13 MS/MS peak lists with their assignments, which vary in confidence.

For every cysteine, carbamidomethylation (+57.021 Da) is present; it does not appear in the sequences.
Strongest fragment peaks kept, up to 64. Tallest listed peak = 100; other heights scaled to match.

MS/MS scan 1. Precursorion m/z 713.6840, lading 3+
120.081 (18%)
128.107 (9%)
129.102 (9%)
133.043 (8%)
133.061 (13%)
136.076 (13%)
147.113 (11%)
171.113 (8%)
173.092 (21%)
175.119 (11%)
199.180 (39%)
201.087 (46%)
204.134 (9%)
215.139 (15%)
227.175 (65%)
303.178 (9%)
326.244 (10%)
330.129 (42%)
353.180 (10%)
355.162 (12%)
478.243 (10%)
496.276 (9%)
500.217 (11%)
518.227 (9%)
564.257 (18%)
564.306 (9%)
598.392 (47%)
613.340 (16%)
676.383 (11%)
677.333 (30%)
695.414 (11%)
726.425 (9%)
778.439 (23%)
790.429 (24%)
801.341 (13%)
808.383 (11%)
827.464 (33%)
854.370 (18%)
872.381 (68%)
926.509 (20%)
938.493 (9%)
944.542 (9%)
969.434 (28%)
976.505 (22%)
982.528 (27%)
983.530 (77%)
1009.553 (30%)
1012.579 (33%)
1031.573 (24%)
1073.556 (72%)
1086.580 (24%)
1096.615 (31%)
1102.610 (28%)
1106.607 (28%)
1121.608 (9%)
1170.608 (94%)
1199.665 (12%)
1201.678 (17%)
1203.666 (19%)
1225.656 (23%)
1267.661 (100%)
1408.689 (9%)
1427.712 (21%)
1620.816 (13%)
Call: EALGM[Oxidation]PEGAPPPWLINM[Oxidation]QR
Probability: 99%
Explained peaks: 173.092 is a2, 175.119 is y1, 201.087 is b2, 303.178 is y2, 353.180 is b4-H2O, 355.162 is internal PEGA, 478.243 is internal PPPW, 500.217 is b5-H2O, 518.227 is b5, 564.257 is y4, 613.340 is y5-CH4SO, 677.333 is y5, 726.425 is y6-CH4SO, 790.429 is y6, 801.341 is b8, 808.383 is b9-CH4SO, 854.370 is b9-H2O, 872.381 is b9, 969.434 is b10, 976.505 is y7, 1009.553 is y8-CH4SO, 1073.556 is y8, 1106.607 is y9-CH4SO, 1170.608 is y9, 1203.666 is y10-CH4SO, 1267.661 is y10

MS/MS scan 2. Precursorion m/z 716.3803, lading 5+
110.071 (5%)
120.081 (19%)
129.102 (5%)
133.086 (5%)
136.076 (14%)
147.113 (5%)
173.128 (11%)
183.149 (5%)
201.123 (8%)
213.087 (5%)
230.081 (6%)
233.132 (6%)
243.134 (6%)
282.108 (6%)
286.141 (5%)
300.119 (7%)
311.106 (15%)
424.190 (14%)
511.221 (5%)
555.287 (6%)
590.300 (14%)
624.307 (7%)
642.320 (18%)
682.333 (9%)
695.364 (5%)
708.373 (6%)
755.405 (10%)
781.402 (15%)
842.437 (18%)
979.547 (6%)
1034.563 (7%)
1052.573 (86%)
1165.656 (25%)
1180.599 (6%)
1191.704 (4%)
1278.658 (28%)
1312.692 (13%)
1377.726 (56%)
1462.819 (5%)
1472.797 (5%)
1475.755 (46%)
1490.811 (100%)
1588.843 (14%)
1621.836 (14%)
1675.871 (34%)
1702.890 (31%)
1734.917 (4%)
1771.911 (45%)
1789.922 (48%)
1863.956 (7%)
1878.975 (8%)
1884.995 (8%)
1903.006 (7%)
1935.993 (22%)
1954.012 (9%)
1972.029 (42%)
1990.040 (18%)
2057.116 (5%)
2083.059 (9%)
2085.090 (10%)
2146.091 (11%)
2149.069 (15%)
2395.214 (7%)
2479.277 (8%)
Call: VVGHTQVSSFHVVLPDSLSLYM[Oxidation]LPLSLSGDHVK
Probability: 99%
Explained peaks: 110.071 is imm(H), 120.081 is imm(F), 129.102 is y1-H2O, 136.076 is imm(Y), 147.113 is y1, 173.128 is internal SL-CO, 201.123 is internal SL, 213.087 is internal PD, 282.108 is internal PDS-H2O, 300.119 is internal PDS, 311.106 is internal YM[Oxidation], 424.190 is internal LYM[Oxidation], 511.221 is internal SLYM[Oxidation], 555.287 is y5, 590.300 is b11++, 624.307 is y6-H2O, 642.320 is y6, 755.405 is y7, 842.437 is y8, 1034.563 is y10-H2O, 1052.573 is y10, 1165.656 is y11, 1278.658 is b12, 1312.692 is y12, 1377.726 is b13, 1462.819 is a14, 1472.797 is b14-H2O, 1475.755 is y13, 1490.811 is b14, 1588.843 is y14, 1675.871 is y15, 1702.890 is b16, 1771.911 is b17-H2O, 1789.922 is b17, 1884.995 is b18-H2O, 1903.006 is b18, 1972.029 is b19-H2O, 1990.040 is b19, 2395.214 is b22-H2O

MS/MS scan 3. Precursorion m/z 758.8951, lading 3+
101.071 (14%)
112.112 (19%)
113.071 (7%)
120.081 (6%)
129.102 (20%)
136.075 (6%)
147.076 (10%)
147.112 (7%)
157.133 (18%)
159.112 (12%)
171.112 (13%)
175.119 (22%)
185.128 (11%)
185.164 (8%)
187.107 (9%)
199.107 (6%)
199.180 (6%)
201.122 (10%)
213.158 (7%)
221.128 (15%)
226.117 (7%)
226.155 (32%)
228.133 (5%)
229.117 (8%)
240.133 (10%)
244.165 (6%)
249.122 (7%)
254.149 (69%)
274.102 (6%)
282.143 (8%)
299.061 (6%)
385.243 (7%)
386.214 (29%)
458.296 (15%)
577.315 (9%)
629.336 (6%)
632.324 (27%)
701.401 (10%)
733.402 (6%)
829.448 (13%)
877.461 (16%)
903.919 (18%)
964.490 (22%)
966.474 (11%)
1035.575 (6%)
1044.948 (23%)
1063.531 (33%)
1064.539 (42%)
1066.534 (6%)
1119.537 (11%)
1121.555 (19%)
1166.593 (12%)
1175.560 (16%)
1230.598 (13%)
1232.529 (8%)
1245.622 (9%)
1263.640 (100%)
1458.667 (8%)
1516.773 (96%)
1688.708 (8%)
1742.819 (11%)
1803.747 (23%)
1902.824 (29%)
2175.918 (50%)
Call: none found

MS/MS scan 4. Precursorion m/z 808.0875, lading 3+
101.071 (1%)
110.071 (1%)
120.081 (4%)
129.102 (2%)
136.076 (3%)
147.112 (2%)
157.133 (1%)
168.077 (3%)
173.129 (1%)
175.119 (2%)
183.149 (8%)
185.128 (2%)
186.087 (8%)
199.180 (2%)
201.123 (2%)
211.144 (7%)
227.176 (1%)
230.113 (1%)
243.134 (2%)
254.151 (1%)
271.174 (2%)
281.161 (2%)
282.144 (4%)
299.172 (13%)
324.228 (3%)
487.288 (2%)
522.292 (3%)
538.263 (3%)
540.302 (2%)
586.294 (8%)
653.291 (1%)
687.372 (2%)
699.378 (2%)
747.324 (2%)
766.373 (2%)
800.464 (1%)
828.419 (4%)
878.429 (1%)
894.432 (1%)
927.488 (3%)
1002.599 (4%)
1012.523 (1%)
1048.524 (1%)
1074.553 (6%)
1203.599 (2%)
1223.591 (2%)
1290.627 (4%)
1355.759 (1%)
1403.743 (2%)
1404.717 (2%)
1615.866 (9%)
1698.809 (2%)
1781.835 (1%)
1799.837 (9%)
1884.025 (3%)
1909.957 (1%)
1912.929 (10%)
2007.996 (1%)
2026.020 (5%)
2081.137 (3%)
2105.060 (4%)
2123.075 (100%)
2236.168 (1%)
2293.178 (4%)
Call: unknown

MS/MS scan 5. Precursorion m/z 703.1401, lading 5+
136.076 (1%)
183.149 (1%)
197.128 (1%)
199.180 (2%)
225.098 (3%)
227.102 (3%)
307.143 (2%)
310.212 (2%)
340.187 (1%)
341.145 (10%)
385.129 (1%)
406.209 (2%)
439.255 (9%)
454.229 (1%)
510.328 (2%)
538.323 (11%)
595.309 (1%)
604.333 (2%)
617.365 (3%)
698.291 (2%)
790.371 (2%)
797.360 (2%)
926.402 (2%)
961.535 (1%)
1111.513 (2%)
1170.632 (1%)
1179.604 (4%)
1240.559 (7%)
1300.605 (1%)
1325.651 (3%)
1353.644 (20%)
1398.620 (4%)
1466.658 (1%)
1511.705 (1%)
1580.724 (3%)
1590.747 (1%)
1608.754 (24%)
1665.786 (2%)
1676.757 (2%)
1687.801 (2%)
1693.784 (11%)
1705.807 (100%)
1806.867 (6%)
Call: SHCIAEVEKDAIPENLPPLTADFAEDKDVCK
Probability: 99%
Explained peaks: 225.098 is b2, 227.102 is internal PE, 307.143 is y2, 340.187 is internal IPE, 341.145 is internal PEN, 385.129 is b3, 406.209 is y3, 454.229 is internal IPEN, 595.309 is internal PPLTAD, 698.291 is b6, 790.371 is b14++, 797.360 is b7, 926.402 is b8, 1111.513 is y9, 1240.559 is b11, 1325.651 is a12, 1353.644 is b12, 1398.620 is y12, 1511.705 is y13, 1590.747 is y14-H2O, 1608.754 is y14, 1665.786 is a15, 1676.757 is b15-NH3, 1687.801 is y15-H2O, 1693.784 is b15, 1705.807 is y15, 1806.867 is b16

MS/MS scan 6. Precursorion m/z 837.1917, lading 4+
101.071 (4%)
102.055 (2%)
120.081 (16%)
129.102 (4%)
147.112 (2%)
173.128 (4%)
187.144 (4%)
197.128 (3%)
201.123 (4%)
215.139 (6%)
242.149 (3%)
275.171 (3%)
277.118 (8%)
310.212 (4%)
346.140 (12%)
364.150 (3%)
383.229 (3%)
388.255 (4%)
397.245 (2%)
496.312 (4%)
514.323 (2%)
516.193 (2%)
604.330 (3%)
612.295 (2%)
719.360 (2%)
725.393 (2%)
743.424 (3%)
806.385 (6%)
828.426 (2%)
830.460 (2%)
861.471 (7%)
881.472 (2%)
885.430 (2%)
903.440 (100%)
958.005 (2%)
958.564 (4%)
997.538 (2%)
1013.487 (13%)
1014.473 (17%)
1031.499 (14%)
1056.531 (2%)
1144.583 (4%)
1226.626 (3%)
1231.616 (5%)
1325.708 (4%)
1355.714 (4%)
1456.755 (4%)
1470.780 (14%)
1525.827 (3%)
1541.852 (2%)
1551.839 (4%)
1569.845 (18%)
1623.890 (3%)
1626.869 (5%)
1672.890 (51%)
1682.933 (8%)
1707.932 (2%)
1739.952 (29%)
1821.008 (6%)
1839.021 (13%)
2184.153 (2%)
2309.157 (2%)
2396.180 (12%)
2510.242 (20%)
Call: ITLSVTQSKPQTGEVIGVFESIQPSDTDLGAK
Probability: 99%
Explained peaks: 101.071 is imm(Q), 102.055 is imm(E), 120.081 is imm(F), 129.102 is y1-H2O, 147.112 is y1, 187.144 is a2, 197.128 is b2-H2O, 201.123 is y2-NH3, 215.139 is b2, 242.149 is internal IQ, 275.171 is y3, 277.118 is internal FE, 310.212 is b3-H2O, 346.140 is internal FES-H2O, 364.150 is internal FES, 388.255 is y4, 397.245 is b4-H2O, 496.312 is b5-H2O, 514.323 is b5, 516.193 is internal PSDTD, 604.330 is y6, 612.295 is internal PQTGEV, 719.360 is y7, 743.424 is b7, 806.385 is y8, 830.460 is b8, 861.471 is b17-H2O++, 885.430 is y9-H2O, 903.440 is y9, 958.564 is b9, 1013.487 is y10-H2O, 1014.473 is y10-NH3, 1031.499 is y10, 1144.583 is y11, 1231.616 is y12, 1470.780 is b14, 1541.852 is a15, 1551.839 is b15-H2O, 1569.845 is b15, 1682.933 is b16, 1739.952 is b17, 1821.008 is b18-H2O, 1839.021 is b18, 2184.153 is b21-H2O

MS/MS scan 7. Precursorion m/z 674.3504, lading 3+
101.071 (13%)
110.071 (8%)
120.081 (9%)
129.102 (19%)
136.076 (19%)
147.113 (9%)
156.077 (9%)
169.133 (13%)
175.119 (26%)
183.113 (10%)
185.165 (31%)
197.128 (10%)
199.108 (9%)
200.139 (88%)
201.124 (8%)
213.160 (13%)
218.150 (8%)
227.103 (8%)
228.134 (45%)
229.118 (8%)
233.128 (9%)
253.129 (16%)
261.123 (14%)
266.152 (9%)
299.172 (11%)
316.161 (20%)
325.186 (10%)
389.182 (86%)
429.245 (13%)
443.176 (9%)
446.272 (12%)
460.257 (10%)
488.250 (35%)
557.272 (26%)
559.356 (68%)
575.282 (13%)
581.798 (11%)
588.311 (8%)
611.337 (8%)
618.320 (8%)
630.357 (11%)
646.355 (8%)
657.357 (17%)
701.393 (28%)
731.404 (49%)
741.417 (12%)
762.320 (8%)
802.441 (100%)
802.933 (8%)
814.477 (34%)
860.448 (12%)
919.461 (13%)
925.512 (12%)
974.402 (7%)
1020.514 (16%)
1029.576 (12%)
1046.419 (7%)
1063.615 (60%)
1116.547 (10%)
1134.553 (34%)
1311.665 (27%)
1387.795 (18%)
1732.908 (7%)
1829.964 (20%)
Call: no confident match

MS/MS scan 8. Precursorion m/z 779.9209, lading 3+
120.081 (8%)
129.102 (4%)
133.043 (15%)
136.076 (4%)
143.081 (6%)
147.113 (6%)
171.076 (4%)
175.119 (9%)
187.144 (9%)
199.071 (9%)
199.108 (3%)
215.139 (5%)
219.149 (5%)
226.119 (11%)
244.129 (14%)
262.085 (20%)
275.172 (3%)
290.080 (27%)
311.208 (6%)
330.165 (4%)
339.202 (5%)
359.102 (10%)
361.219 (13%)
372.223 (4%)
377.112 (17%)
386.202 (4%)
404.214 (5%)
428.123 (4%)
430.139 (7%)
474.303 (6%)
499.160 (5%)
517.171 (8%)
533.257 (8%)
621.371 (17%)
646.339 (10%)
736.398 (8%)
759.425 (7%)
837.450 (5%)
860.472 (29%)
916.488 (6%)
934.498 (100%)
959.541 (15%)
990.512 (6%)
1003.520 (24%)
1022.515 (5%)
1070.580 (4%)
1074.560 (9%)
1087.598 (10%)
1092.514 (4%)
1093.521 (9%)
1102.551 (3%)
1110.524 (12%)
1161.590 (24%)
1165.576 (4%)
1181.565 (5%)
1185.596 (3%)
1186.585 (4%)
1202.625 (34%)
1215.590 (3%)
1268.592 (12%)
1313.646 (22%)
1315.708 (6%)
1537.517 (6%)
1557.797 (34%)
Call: no peptide assigned

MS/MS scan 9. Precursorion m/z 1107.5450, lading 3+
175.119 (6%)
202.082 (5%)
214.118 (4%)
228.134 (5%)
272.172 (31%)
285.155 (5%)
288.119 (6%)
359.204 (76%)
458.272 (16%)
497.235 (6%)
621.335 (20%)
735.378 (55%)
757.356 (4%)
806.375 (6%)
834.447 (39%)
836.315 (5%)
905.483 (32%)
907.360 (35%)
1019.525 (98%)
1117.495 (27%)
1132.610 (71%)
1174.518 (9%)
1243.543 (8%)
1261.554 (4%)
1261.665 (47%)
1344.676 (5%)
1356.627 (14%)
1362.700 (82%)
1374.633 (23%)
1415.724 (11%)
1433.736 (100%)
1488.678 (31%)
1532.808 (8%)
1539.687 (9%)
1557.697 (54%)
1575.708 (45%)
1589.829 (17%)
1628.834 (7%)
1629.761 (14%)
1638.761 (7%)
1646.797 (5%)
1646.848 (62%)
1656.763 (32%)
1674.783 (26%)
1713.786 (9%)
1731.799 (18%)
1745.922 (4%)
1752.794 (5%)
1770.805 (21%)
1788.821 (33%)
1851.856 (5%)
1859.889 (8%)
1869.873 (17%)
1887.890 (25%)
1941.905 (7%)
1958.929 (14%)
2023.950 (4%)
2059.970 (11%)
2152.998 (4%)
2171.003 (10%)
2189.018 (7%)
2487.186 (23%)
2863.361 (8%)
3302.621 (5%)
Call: SAEYM[Oxidation]THAPLGSLNSVGGVATEINAVNYVSPR
Probability: 99%
Explained peaks: 175.119 is y1, 202.082 is internal NS, 214.118 is internal VN, 228.134 is internal LN, 272.172 is y2, 285.155 is internal NAV, 288.119 is b3, 359.204 is y3, 458.272 is y4, 621.335 is y5, 735.378 is y6, 834.447 is y7, 905.483 is y8, 907.360 is b8, 1019.525 is y9, 1117.495 is b10, 1132.610 is y10, 1174.518 is b11, 1243.543 is b12-H2O, 1261.554 is b12, 1356.627 is b13-H2O, 1362.700 is y12, 1374.633 is b13, 1415.724 is y13-H2O, 1433.736 is y13, 1488.678 is b14, 1532.808 is y14, 1557.697 is b15-H2O, 1575.708 is b15, 1589.829 is y15, 1628.834 is y16-H2O, 1646.848 is y16, 1656.763 is b16-H2O, 1674.783 is b16, 1713.786 is b17-H2O, 1731.799 is b17, 1745.922 is y17, 1770.805 is b18-H2O, 1788.821 is b18, 1859.889 is a19, 1869.873 is b19-H2O, 1887.890 is b19, 1941.905 is b20-NH3, 1958.929 is b20, 2059.970 is b21, 2171.003 is b22-H2O, 2189.018 is b22, 2487.186 is b25, 2863.361 is b28

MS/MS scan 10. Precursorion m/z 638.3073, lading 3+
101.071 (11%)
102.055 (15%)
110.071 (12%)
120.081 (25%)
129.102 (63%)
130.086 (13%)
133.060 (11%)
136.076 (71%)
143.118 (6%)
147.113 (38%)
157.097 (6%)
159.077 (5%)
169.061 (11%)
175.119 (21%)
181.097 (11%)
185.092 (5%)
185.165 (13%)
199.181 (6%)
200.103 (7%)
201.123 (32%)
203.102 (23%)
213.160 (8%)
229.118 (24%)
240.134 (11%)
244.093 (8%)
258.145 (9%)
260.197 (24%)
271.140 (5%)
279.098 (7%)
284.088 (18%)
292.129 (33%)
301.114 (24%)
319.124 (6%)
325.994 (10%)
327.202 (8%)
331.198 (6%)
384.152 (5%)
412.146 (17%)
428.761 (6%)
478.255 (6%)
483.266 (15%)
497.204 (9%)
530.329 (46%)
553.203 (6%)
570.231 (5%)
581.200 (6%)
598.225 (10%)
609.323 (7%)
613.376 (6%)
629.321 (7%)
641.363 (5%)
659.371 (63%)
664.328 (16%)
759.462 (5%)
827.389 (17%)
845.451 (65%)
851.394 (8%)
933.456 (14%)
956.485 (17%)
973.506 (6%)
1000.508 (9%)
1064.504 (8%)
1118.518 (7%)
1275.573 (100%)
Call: not identified

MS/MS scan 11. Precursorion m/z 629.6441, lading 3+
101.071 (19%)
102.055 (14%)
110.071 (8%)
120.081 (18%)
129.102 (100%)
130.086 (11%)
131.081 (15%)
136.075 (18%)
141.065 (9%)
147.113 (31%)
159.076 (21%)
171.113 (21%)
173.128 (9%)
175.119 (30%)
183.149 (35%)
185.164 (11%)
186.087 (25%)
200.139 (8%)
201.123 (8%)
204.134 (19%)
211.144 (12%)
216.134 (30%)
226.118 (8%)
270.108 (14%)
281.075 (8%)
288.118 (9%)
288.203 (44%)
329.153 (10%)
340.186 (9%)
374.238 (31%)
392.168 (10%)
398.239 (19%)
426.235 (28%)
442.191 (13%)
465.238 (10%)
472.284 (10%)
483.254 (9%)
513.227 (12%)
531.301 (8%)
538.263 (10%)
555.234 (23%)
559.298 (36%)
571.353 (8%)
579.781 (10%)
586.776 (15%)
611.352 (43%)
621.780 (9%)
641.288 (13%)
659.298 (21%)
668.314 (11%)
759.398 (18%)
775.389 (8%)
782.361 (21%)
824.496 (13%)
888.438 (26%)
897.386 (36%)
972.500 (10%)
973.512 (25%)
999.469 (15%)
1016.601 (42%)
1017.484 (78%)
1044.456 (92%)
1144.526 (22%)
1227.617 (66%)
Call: no reliable match

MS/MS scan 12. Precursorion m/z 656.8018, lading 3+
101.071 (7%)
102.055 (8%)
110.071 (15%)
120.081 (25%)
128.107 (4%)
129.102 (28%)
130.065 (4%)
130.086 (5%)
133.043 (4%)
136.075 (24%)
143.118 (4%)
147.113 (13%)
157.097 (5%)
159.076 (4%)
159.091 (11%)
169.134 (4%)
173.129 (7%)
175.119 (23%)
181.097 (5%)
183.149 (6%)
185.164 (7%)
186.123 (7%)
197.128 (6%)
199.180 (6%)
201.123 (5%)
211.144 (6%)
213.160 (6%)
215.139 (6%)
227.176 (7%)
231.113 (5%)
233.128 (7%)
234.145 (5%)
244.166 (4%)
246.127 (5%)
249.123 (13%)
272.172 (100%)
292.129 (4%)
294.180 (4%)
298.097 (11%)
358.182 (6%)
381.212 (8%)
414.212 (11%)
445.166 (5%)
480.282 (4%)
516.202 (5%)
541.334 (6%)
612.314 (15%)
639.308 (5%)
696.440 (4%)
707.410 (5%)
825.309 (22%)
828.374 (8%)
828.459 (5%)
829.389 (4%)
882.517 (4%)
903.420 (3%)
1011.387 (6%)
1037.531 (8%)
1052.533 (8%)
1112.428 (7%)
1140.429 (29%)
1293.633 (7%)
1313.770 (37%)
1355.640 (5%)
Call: no reliable match

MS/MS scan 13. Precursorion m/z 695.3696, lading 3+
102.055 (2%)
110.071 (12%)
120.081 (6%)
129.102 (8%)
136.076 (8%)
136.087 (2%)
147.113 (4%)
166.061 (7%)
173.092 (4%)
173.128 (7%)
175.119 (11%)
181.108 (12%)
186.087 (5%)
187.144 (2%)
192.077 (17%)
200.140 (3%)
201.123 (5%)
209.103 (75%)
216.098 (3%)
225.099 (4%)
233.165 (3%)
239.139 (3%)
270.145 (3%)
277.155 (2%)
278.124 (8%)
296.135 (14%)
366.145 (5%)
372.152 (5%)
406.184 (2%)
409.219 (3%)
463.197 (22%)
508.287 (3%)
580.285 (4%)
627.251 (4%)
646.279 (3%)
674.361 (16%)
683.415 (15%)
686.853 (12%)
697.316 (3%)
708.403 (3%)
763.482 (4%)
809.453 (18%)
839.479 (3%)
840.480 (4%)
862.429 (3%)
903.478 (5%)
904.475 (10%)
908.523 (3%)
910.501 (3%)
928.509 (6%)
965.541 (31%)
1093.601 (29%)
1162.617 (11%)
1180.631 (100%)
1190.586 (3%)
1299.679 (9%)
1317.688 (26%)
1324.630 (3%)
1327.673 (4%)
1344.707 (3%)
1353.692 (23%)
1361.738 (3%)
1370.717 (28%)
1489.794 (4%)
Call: none found

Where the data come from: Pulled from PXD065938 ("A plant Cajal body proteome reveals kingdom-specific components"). Sample source (organism): Nicotiana benthamiana. Proteolytic enzyme: trypsin. Note that fragments of known charge are reported as if singly charged.